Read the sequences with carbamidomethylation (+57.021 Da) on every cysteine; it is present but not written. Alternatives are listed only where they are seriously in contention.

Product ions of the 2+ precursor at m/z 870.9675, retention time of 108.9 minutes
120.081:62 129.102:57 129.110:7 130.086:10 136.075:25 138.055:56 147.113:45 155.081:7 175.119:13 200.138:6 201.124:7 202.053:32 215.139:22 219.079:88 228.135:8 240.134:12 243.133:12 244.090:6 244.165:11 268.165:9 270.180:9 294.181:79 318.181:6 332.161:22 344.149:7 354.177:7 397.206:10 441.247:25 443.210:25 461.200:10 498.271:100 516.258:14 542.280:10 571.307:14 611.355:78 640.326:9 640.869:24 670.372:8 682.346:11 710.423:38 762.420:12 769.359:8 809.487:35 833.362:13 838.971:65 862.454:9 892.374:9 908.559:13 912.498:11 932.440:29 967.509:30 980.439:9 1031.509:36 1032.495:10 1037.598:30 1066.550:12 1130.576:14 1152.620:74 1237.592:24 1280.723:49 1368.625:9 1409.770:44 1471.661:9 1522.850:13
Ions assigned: y1 +K at 147.113, y2 +F at 294.181, y3 +F at 441.247, y4 +G at 498.271, y5 +I at 611.355, y6 +V at 710.423, y7 +V at 809.487, y8 +V at 908.559, y9 +E at 1037.598, y10 +D at 1152.620, y11 +K at 1280.723, y11 2+ at 640.869, y12 +E at 1409.770, y13 +I at 1522.850, b2 +AM[Oxidation] at 219.079, b3 +I at 332.161, b4 +E at 461.200, b7 +KDE at 833.362, b8 +V at 932.440, b9 +V at 1031.509, b9 2+ at 516.258, b10 +V at 1130.576, y1-H2O at 129.102, y1-NH3 at 130.086, b2-CH4SO at 155.081, b3-CH4SO at 268.165, b4-CH4SO at 397.206, b6-CH4SO at 640.326, b9-CH4SO at 967.509, p-CH4SO 2+ at 838.971, p-NH3 2+ at 862.454, int(IE-CO) at 215.139, int(IE) at 243.133, int(VIG) at 270.180, int(IGF) at 318.181, int(DEVV) at 443.210, Imm-F at 120.081
Candidate peptides:
  AM[Oxidation]IEKDEVVVIGFFK (very high)
Modifications: oxidation on M2 | Error: +2.1 ppm | Intensity explained: 78% | Backbone bonds with an ion: 13 of 14 | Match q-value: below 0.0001 | Protein: Protein disulfide-isomerase (MEDL_49254, A0A8S3TYR7) | Residues: 144-158 | Precursor neutral mass: 1739.920 Da | Order not shown by the fragments: A1-M2

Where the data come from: Sample organism: Mytilus edulis. Recorded for this sample: material: digestive gland mitochondria; extract: phosphoprotein enrichment; treatment: hypoxia-reoxygenation (10 min anoxia, 15 min reoxygenation). The protein sample was treated with trypsin for digestion. Mass spectrometer used: Q Exactive.